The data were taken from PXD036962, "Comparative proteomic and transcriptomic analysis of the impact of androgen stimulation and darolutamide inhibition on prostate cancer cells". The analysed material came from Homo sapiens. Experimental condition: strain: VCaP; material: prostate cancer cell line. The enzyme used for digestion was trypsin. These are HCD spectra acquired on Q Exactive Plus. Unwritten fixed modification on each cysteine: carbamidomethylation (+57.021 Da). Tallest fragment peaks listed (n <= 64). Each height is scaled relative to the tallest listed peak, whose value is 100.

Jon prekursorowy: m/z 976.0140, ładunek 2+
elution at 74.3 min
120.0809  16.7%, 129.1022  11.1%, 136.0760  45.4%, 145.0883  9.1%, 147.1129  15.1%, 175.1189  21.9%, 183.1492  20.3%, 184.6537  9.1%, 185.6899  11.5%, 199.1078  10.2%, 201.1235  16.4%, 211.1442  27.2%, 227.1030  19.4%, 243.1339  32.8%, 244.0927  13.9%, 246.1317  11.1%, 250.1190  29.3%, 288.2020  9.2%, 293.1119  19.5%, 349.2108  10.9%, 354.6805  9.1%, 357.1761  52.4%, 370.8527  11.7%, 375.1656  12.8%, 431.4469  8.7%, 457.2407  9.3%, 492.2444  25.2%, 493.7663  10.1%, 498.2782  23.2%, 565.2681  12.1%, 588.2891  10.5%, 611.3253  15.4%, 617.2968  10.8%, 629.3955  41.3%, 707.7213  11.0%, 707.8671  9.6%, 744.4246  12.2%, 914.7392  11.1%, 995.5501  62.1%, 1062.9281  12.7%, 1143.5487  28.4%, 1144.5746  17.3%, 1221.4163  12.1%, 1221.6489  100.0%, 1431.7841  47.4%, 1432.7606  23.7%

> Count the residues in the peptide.
Length: 17 residues.

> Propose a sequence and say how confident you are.
LENYPIPEPGPN[Deamidated]EVLLR
Posterior probability: 98%

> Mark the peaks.
1221.65 (y11+), 995.55 (y9+), 357.18 (b3+), 1431.78 (y13+), 136.08 (immonium Y), 629.40 (y5+), 243.13 (b2+), 211.14 (PI internal), 498.28 (y9++), 175.12 (y1+), 183.15 (PI-CO internal), 227.10 (PE internal), 611.33 (y11++), 244.09 (EN internal), 375.17 (NYP internal), 744.42 (y6+), 617.30 (b5+), 199.11 (PE-CO internal), 288.20 (y2+)

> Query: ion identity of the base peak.
The peak at m/z 1221.6489 is assigned to y11+, which represents the last 11 residues (PEPGPNEVLLR), charge 1+.

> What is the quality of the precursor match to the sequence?
Error +1.8 ppm vs. calculated m/z 976.0122.